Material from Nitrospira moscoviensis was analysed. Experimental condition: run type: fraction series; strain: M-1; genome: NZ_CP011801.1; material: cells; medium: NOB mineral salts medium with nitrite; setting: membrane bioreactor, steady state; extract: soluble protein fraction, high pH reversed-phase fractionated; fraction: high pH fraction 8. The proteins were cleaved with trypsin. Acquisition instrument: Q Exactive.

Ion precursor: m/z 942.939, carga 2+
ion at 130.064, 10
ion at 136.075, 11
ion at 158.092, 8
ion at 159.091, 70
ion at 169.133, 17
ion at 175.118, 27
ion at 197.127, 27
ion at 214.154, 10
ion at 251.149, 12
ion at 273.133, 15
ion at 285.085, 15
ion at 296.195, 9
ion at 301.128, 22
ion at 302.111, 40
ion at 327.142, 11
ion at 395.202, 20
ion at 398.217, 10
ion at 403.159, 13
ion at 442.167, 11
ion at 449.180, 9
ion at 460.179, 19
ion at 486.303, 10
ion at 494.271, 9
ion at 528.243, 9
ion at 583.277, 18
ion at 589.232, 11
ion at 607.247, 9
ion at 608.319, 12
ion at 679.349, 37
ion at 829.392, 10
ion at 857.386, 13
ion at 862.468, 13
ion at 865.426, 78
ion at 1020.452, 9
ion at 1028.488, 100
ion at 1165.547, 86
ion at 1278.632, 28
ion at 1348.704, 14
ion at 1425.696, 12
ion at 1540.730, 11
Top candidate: GTWDFLHYWANVGYR
ID confidence: near certain
Elemental formula: C91H117N23O22; Monoisotopic mass: 1883.8744 Da; Share of listed intensity explained: 83%; Protein match: Uncharacterized protein (NITMOv2_1266, A0A0K2G9Z6); Location: 238-252; Order not shown by the fragments: G1-W3, A10-N11, G13-Y14
Assignments:
m/z 1028.488: y8
m/z 1165.547: y9
m/z 865.426: y7
m/z 159.091: imm W
m/z 302.111: int. WD
m/z 679.349: y6
m/z 1278.632: y10
m/z 175.118: y1
m/z 301.128: int. HY
m/z 395.202: y3
m/z 460.179: b4
m/z 583.277: y9^2
m/z 273.133: int. HY-CO
m/z 403.159: int. TWD
m/z 857.386: b7
m/z 251.149: int. LH
m/z 1425.696: y11
m/z 327.142: b3-H2O
m/z 136.075: imm Y
m/z 589.232: b5-H2O
m/z 442.167: b4-H2O
m/z 1540.730: y12
m/z 829.392: a7
m/z 398.217: int. FLH
m/z 607.247: b5
m/z 449.180: int. WDF
m/z 494.271: y4
m/z 1020.452: b8
m/z 158.092: y1-NH3